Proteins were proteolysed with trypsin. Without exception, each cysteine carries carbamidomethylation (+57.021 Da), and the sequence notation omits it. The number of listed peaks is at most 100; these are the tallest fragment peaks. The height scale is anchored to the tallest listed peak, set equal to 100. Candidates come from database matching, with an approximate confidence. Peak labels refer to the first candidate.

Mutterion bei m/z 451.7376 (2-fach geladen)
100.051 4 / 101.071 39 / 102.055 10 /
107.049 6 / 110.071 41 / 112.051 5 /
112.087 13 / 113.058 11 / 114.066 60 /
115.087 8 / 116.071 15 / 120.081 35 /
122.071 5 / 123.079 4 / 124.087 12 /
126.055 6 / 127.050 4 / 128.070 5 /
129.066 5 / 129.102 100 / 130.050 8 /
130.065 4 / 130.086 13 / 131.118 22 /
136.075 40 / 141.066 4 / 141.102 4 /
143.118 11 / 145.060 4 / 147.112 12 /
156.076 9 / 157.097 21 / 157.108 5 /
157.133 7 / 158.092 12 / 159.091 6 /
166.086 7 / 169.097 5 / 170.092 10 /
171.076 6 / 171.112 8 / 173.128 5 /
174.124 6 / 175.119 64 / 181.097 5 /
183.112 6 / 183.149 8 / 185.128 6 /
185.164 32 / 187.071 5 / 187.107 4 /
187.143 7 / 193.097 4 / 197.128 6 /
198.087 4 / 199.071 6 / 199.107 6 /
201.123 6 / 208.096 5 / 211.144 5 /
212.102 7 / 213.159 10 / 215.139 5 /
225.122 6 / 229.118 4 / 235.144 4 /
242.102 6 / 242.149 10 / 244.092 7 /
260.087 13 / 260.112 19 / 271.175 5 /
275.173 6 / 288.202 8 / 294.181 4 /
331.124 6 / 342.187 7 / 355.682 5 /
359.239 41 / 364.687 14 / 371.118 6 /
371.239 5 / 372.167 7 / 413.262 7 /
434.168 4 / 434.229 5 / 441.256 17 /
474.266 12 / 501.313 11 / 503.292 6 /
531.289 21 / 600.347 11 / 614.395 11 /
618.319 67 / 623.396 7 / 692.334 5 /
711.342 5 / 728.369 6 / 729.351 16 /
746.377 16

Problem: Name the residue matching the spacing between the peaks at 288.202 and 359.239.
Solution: The distance between the peaks is 71.037, which fits the residue mass of alanine (A), 71.037.

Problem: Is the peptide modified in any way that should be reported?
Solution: Yes, it has carbamylation on the N-terminus.

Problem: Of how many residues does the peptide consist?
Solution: A total of 8 residues.

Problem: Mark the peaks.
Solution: 101.071 imm(Q) | 112.087 imm(R-NH3) | 129.102 a1+ | 157.097 b1+ | 157.108 y1-H2O+ | 158.092 y1-NH3+ | 175.119 y1+ | 244.092 internal GDA | 260.087 internal SGD | 271.175 y2-NH3+ | 288.202 y2+ | 331.124 internal SGDA | 359.239 y3+ | 364.687 y7-H2O++ | 474.266 y4+ | 531.289 y5+ | 618.319 y6+ | 729.351 y7-NH3+ | 746.377 y7+

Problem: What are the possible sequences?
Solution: [Carbamyl]-LQSGDALR 90%

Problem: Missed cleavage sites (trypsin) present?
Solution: Missed cleavages: none.

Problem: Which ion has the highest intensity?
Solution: m/z 129.102 is assigned as a1+, that is, the first residue (L), charge 1+, minus CO.